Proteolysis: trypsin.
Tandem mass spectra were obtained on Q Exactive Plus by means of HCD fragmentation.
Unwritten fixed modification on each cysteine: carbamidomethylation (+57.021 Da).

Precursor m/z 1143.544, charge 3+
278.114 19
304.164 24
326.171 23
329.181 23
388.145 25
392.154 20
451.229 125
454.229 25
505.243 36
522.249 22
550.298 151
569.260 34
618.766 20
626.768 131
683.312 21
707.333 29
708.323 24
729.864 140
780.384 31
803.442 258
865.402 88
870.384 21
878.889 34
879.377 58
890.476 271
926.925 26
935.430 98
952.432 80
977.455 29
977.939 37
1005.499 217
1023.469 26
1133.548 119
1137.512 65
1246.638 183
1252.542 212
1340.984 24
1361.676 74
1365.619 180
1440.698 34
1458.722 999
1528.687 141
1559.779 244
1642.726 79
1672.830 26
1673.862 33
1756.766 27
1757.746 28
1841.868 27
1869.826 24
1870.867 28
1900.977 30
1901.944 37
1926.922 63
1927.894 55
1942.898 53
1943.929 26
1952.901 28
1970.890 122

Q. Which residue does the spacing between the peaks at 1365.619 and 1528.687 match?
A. A difference of 163.068 is observed; it matches tyrosine (Y), residue mass 163.063.

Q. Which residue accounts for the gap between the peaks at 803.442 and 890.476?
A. Measured gap 87.034 versus residue mass 87.032: a match to serine (S).

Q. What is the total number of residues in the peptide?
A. It contains 31 residues.

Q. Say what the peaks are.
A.
304.164,y2
451.229,y3
550.298,y4
803.442,y7
890.476,y8
1005.499,y9
1133.548,y10
1246.638,y11
1361.676,y12
1458.722,y13
729.864,y13++
1559.779,y14
780.384,y14++
1672.830,y15
522.249,b4
707.333,b6
865.402,b8
952.432,b9
1023.469,b10
1137.512,b11
569.260,b11++
1252.542,b12
626.768,b12++
1365.619,b13
683.312,b13++
1528.687,b14
1642.726,b15
1756.766,b16
878.889,b16++
1869.826,b17
935.430,b17++
1970.890,b18
1440.698,y13-H2O
870.384,b16-NH3++
926.925,b17-NH3++
1952.901,b18-H2O
977.455,b18-NH3++
1841.868,a17
1942.898,a18
278.114,int. YN
326.171,int. PDL
329.181,int. NLT
388.145,int. SAND
392.154,int. YNN
454.229,int. PDLQ
505.243,int. LYNN

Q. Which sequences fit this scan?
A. MAYRANSASANDLYNNLTPDLQDSPGVVFER
Match confidence: 0.99
Also possible: nothing close

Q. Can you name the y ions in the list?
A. y2, y3, y4, y7, y8, y9, y10, y11, y12, y13, y14 and y15.

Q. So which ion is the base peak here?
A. The annotation at m/z 1458.722 is y13, which stands for the last 13 residues (PDLQDSPGVVFER), charge 1+.

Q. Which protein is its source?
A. Soluble lytic murein transglycosylase SdpA (sdpA, A0A0H3C7P1), residues 241 to 271.

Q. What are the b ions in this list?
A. b4, b6, b8, b9, b10, b11, b12, b13, b14, b15, b16, b17 and b18.